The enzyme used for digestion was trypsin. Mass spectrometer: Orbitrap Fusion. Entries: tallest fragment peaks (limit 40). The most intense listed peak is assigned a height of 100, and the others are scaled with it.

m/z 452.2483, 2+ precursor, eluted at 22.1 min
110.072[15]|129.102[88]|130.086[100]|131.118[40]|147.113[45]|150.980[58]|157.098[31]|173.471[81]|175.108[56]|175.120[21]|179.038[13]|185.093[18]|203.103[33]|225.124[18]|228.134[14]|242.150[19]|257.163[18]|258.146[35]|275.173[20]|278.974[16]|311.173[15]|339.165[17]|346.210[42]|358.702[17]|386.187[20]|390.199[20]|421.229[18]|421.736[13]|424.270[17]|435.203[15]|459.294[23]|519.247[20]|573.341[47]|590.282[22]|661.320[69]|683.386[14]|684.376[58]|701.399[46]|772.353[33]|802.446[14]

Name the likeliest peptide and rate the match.
TTQNLAQK
Certainty: very high
Next best: none

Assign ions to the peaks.
129.10 is y1-H2O | 130.09 is y1-NH3 | 147.11 is y1 | 175.11 is a2 | 185.09 is b2-H2O | 203.10 is b2 | 228.13 is internal NL | 257.16 is y2-H2O | 258.15 is y2-NH3 | 275.17 is y2 | 346.21 is y3 | 459.29 is y4 | 573.34 is y5 | 684.38 is y6-NH3 | 701.40 is y6 | 802.45 is y7
Further peaks fit a co-eluting peptide: LQAAENEK [z=2] - 242.15 is b2 | 390.20 is y3 | 519.25 is y4 | 590.28 is y5 | 661.32 is y6